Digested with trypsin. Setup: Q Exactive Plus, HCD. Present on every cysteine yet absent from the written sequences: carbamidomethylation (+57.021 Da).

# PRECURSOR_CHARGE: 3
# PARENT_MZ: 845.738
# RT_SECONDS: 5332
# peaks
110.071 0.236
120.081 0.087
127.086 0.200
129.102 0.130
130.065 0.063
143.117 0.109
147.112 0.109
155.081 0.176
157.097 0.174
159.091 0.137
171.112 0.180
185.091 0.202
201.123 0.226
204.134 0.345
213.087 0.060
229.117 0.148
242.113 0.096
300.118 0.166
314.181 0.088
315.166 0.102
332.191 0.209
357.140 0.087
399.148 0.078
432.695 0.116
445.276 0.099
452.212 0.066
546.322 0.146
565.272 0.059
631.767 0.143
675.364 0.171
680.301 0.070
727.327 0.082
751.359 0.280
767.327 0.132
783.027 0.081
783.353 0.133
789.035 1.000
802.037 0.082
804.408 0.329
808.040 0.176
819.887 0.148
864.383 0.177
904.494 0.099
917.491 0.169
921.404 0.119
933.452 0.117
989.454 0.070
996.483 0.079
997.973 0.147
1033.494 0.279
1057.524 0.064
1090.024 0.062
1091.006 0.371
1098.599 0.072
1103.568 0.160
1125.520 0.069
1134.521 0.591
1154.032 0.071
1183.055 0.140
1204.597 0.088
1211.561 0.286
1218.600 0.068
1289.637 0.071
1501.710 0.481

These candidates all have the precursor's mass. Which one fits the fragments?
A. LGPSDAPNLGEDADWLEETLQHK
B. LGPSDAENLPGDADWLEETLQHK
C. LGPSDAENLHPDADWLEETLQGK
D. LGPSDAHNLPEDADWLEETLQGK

Option C: LGPSDAENLHPDADWLEETLQGK.

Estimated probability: 0.99
Assigned peaks: {"y21+++": 789.04, "y20++": 1134.52, "y13": 1501.71, "y19++": 1091.01, "y2": 204.13, "y7": 804.41, "y22++": 1211.56, "y13++": 751.36, "y18++": 1033.49, "Imm-H": 110.07, "y3": 332.19, "internal PS": 185.09, "internal GP-CO": 127.09, "b2": 171.11, "internal GP": 155.08, "y22+++": 808.04, "internal PS-CO": 157.10, "y6": 675.36, "y8": 917.49, "internal PSD": 300.12, "y9": 1103.57, "y14++": 819.89, "y17++": 997.97, "y5": 546.32, "y21++": 1183.06, "Imm-W": 159.09, "y1-H2O": 129.10, "y16++": 933.45, "y1": 147.11, "a2": 143.12, "y3-NH3": 315.17, "y4": 445.28, "internal GPS": 242.11, "y3-H2O": 314.18, "internal GPSD": 357.14, "internal PDAD": 399.15, "y11": 1289.64, "y17-NH3++": 989.45, "y20-H2O++": 1125.52, "y10": 1218.60, "b5-H2O": 452.21, "internal PD": 213.09}